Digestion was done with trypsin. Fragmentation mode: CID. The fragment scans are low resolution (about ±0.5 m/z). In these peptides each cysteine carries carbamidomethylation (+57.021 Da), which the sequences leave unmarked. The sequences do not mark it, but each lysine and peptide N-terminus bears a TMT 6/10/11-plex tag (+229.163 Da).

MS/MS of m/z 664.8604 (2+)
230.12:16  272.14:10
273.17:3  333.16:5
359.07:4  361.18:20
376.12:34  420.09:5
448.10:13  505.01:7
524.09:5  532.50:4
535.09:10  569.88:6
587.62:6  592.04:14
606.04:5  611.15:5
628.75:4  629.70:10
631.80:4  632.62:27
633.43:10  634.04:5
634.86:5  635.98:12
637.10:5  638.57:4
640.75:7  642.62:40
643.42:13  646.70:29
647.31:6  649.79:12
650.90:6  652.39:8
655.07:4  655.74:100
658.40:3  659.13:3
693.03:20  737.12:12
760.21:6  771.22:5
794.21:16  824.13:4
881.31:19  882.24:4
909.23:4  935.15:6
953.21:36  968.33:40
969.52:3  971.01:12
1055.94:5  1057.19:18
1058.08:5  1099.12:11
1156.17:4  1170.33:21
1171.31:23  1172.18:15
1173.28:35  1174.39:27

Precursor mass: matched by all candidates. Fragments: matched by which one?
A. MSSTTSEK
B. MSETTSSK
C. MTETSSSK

Best fit: A
Count of matched b and y ions: 14 for A, 7 for B and 5 for C.

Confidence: near certain, 99%
Assignments: a1 (333.16) | y1-NH3 (359.07) | b1 (361.18) | y1 (376.12) | a2 (420.09) | b2 (448.10) | y2 (505.01) | b3 (535.09) | y3 (592.04) | b4 (635.98) | b4 isotope (637.10) | prec-H2O++ (655.74) | y4 (693.03) | b5 (737.12) | y5 (794.21) | b6 (824.13) | y6 (881.31) | y6 isotope (882.24) | b7-H2O (935.15) | b7 (953.21) | y7 (968.33) | y7 isotope (969.52)